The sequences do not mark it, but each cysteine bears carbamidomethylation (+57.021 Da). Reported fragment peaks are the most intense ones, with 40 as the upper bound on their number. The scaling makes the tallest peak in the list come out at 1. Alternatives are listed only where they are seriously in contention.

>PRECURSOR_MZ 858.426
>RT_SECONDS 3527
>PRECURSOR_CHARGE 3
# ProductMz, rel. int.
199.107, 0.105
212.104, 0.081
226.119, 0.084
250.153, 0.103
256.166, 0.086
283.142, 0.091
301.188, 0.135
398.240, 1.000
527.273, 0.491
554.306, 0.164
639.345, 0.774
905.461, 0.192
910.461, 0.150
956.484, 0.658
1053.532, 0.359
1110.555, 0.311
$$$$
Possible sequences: {"GSDGSVGPVGPAGPIGSAGPP[Oxidation]GFP[Oxidation]GAPGPK": "40%"}
Ions assigned: 226.12 = internal-GPA; 283.14 = internal-GPAG; 301.19 = y_3; 398.24 = y_4; 527.27 = y_11 2+; 639.35 = y_7; 956.48 = y_10; 1053.53 = y_11; 1110.56 = y_12

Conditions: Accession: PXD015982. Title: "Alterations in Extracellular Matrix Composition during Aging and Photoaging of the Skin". The sample is from Homo sapiens. The sample: material: skin, inner arm (sun-protected); extract: insoluble ECM fraction (CNBr digest). Digestion enzyme: trypsin. The instrument used was LTQ Orbitrap Velos.